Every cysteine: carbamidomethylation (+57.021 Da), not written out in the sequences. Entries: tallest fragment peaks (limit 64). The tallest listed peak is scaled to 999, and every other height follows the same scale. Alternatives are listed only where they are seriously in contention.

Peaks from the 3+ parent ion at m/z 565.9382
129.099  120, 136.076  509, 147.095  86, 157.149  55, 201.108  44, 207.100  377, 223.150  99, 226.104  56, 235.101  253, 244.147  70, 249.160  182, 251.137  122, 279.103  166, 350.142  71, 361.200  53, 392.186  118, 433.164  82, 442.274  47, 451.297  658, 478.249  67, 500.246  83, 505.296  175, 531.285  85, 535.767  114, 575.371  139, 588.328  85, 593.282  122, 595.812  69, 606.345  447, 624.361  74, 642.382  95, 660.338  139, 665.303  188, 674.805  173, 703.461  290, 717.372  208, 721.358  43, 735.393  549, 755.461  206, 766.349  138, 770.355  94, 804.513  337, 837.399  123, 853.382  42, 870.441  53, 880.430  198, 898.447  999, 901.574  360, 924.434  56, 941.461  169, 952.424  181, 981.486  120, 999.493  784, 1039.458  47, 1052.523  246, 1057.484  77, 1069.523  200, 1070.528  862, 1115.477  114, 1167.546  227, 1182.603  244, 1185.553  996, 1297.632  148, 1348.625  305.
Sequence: YALYDATYETK[Methyl]ESK [favoured, 80%]; else YALYDATYETKE[Methyl]SK [outside chance, 10%]
Precursor neutral mass: 1694.793 Da
Fragment ions (top candidate):
129.099  120 (unassigned), 136.076  509 (Imm-Y), 147.095  86 (unassigned), 157.149  55 (unassigned), 201.108  44 (unassigned), 207.100  377 (unassigned), 223.150  99 (unassigned), 226.104  56 (unassigned), 235.101  253 (unassigned), 244.147  70 (y_4-H2O(2+)), 249.160  182 (unassigned), 251.137  122 (unassigned), 279.103  166 (unassigned), 350.142  71 (unassigned), 361.200  53 (unassigned), 392.186  118 (unassigned), 433.164  82 (unassigned), 442.274  47 (unassigned), 451.297  658 (unassigned), 478.249  67 (unassigned), 500.246  83 (y_8(2+)), 505.296  175 (y_4), 531.285  85 (unassigned), 535.767  114 (y_9(2+)), 575.371  139 (unassigned), 588.328  85 (y_5-H2O), 593.282  122 (y_10(2+)), 595.812  69 (unassigned), 606.345  447 (y_5), 624.361  74 (unassigned), 642.382  95 (unassigned), 660.338  139 (unassigned), 665.303  188 (unassigned), 674.805  173 (y_11(2+)), 703.461  290 (unassigned), 717.372  208 (y_6-H2O), 721.358  43 (unassigned), 735.393  549 (y_6), 755.461  206 (unassigned), 766.349  138 (b_13-H2O(2+)), 770.355  94 (unassigned), 804.513  337 (unassigned), 837.399  123 (unassigned), 853.382  42 (unassigned), 870.441  53 (unassigned), 880.430  198 (y_7-H2O), 898.447  999 (y_7), 901.574  360 (unassigned), 924.434  56 (unassigned), 941.461  169 (unassigned), 952.424  181 (unassigned), 981.486  120 (y_8-H2O), 999.493  784 (y_8), 1039.458  47 (unassigned), 1052.523  246 (y_9-H2O), 1057.484  77 (unassigned), 1069.523  200 (unassigned), 1070.528  862 (y_9), 1115.477  114 (unassigned), 1167.546  227 (y_10-H2O), 1182.603  244 (unassigned), 1185.553  996 (y_10), 1297.632  148 (unassigned), 1348.625  305 (y_11).

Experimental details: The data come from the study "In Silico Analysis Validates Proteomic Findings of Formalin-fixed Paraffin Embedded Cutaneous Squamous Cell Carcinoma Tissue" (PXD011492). Material from Homo sapiens was analysed. Sample conditions: material: skin tissue, formalin-fixed paraffin-embedded, laser-capture microdissected; clinical group: cutaneous squamous cell carcinoma tumor. Digestion: trypsin. Which instrument? LTQ Orbitrap.